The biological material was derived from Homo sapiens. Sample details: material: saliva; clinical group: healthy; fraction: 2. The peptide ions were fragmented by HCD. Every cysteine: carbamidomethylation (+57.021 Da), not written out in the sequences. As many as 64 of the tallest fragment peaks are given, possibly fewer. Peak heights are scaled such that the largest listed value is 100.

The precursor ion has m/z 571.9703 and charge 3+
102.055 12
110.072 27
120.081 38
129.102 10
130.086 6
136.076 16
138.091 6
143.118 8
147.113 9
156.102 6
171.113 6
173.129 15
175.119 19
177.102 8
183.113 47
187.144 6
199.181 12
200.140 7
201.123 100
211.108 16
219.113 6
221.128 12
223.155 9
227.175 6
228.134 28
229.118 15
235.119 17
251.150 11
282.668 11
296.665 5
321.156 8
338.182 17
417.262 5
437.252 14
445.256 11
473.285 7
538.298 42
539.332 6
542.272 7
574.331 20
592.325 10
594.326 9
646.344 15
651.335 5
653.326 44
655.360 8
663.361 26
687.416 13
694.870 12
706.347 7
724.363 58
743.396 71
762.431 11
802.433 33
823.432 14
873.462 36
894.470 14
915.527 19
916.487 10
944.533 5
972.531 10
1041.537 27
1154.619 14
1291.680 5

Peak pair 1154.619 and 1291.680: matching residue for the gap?
Observed 137.061, residue mass 137.059, matched to histidine (H).

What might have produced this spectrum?
EVPPHLFAVADTVYR (confidence 0.99)

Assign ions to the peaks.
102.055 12 a_1
110.072 27 H immonium
120.081 38 F immonium
129.102 10 n/a
130.086 6 n/a
136.076 16 Y immonium
138.091 6 n/a
143.118 8 int. AV-CO
147.113 9 n/a
156.102 6 n/a
171.113 6 int. AV
173.129 15 n/a
175.119 19 y_1
177.102 8 n/a
183.113 47 n/a
187.144 6 n/a
199.181 12 n/a
200.140 7 n/a
201.123 100 a_2
211.108 16 b_2-H2O
219.113 6 int. FA
221.128 12 n/a
223.155 9 int. HL-CO
227.175 6 n/a
228.134 28 n/a
229.118 15 b_2
235.119 17 int. PH
251.150 11 int. HL
282.668 11 n/a
296.665 5 n/a
321.156 8 y_2-NH3
338.182 17 y_2
417.262 5 n/a
437.252 14 y_3
445.256 11 int. PPHL
473.285 7 n/a
538.298 42 y_4
539.332 6 n/a
542.272 7 b_5-H2O
574.331 20 n/a
592.325 10 int. PPHLF
594.326 9 n/a
646.344 15 y_11++
651.335 5 n/a
653.326 44 y_5
655.360 8 b_6-H2O
663.361 26 int. PPHLFA
687.416 13 n/a
694.870 12 y_12++
706.347 7 y_6-H2O
724.363 58 y_6
743.396 71 y_13++
762.431 11 n/a
802.433 33 n/a
823.432 14 y_7
873.462 36 b_8-H2O
894.470 14 y_8
915.527 19 n/a
916.487 10 n/a
944.533 5 n/a
972.531 10 b_9-H2O
1041.537 27 y_9
1154.619 14 y_10
1291.680 5 y_11

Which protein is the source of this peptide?
Unconventional myosin-Ic (MYO1C, O00159), residues 111 to 125.

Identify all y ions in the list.
y1, y2, y3, y4, y5, y6, y7, y8, y9, y10, y11, y12 and y13.

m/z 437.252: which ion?
m/z 437.252 = y_3; the last 3 residues (VYR), charge 1+.

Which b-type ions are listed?
b2.